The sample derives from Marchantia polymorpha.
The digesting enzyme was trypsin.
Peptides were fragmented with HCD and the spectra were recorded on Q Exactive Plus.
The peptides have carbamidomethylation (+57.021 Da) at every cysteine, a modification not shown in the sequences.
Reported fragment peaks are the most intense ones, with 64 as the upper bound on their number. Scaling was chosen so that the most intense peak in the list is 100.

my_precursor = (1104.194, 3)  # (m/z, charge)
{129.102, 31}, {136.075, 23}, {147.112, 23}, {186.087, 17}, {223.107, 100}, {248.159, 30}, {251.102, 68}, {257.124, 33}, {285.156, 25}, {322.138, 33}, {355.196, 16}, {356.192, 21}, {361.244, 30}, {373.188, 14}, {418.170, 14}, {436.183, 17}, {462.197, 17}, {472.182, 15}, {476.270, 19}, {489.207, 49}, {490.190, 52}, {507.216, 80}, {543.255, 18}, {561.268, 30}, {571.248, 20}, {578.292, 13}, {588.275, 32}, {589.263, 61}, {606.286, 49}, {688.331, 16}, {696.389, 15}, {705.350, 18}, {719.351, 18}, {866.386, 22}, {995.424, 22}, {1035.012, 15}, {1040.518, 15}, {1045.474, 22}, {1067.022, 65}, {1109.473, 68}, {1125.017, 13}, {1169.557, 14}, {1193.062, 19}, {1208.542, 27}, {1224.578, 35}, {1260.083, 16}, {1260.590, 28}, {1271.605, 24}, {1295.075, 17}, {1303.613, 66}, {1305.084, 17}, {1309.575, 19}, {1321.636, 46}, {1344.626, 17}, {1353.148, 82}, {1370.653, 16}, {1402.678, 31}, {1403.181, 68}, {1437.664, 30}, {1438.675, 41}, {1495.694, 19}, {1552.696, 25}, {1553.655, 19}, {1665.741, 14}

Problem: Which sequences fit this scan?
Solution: SYANAVVSAAEDPEKLLDQTVNEM(ox)NEDLTK (confidence 99%)

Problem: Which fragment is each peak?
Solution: y1-H2O = 129.102, immonium Y = 136.075, y1 = 147.112, internal-AN = 186.087, a2 = 223.107, y2 = 248.159, b2 = 251.102, internal-ANA = 257.124, internal-NAV = 285.156, b3 = 322.138, internal-PEK = 355.196, internal-ANAV = 356.192, y3 = 361.244, b4-H2O = 418.170, b4 = 436.183, y4 = 476.270, b5-H2O = 489.207, b5-NH3 = 490.190, b5 = 507.216, a6 = 578.292, b6-H2O = 588.275, b6-NH3 = 589.263, b6 = 606.286, b7-NH3 = 688.331, internal-PEKLLD = 696.389, b7 = 705.350, y6 = 719.351, y7 = 866.386, y8 = 995.424, y9-CH4SO = 1045.474, y18(2+) = 1067.022, y9 = 1109.473, y10 = 1208.542, y21(2+) = 1224.578, y22(2+) = 1260.083, y22(2+) isotope = 1260.590, y23-CH4SO(2+) = 1271.605, y23-NH3(2+) = 1295.075, y23(2+) = 1303.613, y11 = 1309.575, b25-H2O(2+) = 1344.626, y24(2+) = 1353.148, y25(2+) = 1402.678, y25(2+) isotope = 1403.181, y12 = 1437.664, y12 isotope = 1438.675, y13 = 1552.696, y14 = 1665.741

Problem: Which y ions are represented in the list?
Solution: y1, y2, y3, y4, y6, y7, y8, y9, y10, y11, y12, y13, y14, y18, y21, y22, y23, y24 and y25.